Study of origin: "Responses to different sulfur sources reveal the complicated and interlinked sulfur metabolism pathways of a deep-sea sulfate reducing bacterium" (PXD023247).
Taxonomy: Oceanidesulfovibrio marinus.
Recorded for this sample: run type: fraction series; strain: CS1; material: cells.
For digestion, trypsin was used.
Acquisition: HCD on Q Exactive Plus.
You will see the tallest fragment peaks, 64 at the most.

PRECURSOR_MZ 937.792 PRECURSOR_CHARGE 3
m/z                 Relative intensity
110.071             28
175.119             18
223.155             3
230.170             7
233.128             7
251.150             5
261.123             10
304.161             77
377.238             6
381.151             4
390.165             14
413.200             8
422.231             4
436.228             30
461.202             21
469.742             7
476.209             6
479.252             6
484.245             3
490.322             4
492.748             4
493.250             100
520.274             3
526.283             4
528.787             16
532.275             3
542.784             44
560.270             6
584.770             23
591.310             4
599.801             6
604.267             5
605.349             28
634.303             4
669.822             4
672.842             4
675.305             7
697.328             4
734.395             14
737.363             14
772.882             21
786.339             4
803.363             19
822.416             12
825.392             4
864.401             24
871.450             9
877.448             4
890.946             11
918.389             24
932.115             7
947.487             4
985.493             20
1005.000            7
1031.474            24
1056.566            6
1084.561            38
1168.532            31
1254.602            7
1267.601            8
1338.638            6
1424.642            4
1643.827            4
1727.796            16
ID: (tmt)-FLDEHNVPYEAVHLDQAQGDER, 0.99
Mods: a TMT 6/10/11-plex tag on the N-terminus; Formula: C120[13C]4H184N33[15N]O41; Share of listed intensity explained: 92%; Backbone bonds with an ion: 20 of 21; Source protein: Glutaredoxin family protein (DQK91_14915, A0A6P1ZF32); Taxon: Oceanidesulfovibrio marinus; Precursor neutral mass: 2810.354 Da
Peak assignments: 175.119: y1+, 304.161: y2+, 476.209: y4+, 604.267: y5+, 675.305: y6+, 803.363: y7+, 918.389: y8+, 1031.474: y9+, 1168.532: y10+, 584.770: y10++, 1267.601: y11+, 634.303: y11++, 1338.638: y12+, 669.822: y12++, 1727.796: y15+, 864.401: y15++, 377.238: b1+, 490.322: b2+, 605.349: b3+, 734.395: b4+, 871.450: b5+, 436.228: b5++, 985.493: b6+, 493.250: b6++, 1084.561: b7+, 542.784: b7++, 591.310: b8++, 672.842: b9++, 737.363: b10++, 772.882: b11++, 1643.827: b12+, 822.416: b12++, 890.946: b13++, 947.487: b14++, 1005.000: b15++, 1254.602: b20++, 786.339: y7-NH3+, 484.245: b6-H2O++, 1056.566: a7+, 932.115: precursor-NH3+++, 223.155: int. HL-CO, 233.128: int. PY-CO, 251.150: int. HL, 261.123: int. PY, 381.151: int. EHN, 390.165: int. PYE, 461.202: int. PYEA, 560.270: int. PYEAV, 697.328: int. PYEAVH, 110.071: imm H, 230.170: tag ion